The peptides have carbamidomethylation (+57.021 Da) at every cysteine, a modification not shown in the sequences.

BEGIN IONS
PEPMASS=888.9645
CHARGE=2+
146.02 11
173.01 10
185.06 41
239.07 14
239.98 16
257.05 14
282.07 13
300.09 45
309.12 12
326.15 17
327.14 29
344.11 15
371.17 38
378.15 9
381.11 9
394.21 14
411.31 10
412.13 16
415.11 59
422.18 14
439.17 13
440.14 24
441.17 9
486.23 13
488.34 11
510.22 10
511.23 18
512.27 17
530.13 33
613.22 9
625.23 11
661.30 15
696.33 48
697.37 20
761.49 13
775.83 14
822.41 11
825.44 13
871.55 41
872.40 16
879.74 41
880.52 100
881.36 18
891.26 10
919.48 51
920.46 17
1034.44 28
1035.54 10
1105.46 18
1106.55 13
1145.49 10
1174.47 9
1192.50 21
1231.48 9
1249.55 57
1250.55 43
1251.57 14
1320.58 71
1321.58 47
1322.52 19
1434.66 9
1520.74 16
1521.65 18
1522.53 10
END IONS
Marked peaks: 185.06 [y1 +R[Label:13C(6)15N(4)]], 371.17 [y3 +VS], 486.23 [y4 +D], 696.33 [y6 +PI], 919.48 [y8 +SK[Label:13C(6)15N(2)]], 1034.44 [y9 +D], 1105.46 [y10 +A], 1192.50 [y11 +S], 1249.55 [y12 +G], 625.23 [y12^2], 1320.58 [y13 +A], 661.30 [y13^2], 1520.74 [y15 +SI], 257.05 [b2 +QQ], 344.11 [b3 +S], 239.07 [b2-H2O], 239.98 [b2-NH3], 326.15 [b3-H2O], 327.14 [b3-NH3], 439.17 [b4-H2O], 440.14 [b4-NH3], 510.22 [b5-H2O], 511.23 [b5-NH3], 879.74 [parent-H2O^2], 441.17 [b4-NH3+i], 697.37 [y6+i], 920.46 [y8+i], 1035.54 [y9+i], 1106.55 [y10+i], 1250.55 [y12+i], 1321.58 [y13+i], 1521.65 [y15+i]
Possible peptides:
1. QQSIAGSADSK[Label:13C(6)15N(2)]PIDVSR[Label:13C(6)15N(4)], 99%
PTMs: a heavy SILAC label on K11 and a heavy SILAC label on R17
Chemical formula: C60[13C]12H123N17[15N]6O28
Monoisotopic mass: 1775.9133 Da
Precursor mass error: +0.7 ppm
Protein: Aminoacyl tRNA synthase complex-interacting multifunctional protein 1 (AIMP1, Q12904)
Position in protein: 138-154
Residues whose order the peaks leave open: S10-K11, P12-I13, V15-S16

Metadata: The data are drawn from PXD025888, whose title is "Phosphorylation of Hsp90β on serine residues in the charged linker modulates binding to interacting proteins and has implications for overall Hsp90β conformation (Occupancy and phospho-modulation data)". This sample is of Homo sapiens origin. Which instrument? Orbitrap Fusion. Fragment m/z values are accurate only to about 0.5.